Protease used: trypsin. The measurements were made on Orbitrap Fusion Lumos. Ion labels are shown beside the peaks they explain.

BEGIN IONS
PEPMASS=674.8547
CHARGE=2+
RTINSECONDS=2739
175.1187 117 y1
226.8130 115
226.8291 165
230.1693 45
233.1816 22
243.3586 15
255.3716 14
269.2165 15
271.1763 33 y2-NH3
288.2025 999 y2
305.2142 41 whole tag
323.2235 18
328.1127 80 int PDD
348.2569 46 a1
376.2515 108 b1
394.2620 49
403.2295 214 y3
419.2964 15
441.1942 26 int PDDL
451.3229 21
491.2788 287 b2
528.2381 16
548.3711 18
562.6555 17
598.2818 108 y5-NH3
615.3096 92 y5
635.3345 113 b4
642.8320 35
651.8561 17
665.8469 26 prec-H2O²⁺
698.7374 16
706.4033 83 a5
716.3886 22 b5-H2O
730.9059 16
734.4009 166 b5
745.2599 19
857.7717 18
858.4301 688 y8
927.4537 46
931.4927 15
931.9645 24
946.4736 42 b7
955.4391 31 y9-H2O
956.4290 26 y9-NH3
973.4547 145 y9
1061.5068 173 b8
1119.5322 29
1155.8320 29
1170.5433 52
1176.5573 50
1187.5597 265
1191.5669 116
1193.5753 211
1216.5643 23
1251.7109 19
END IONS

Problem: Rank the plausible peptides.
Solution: {"[TMTpro]-AN[Deamidated]GSVPDDLR": "secure"}

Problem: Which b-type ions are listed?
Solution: b1, b2, b4, b5, b7 and b8.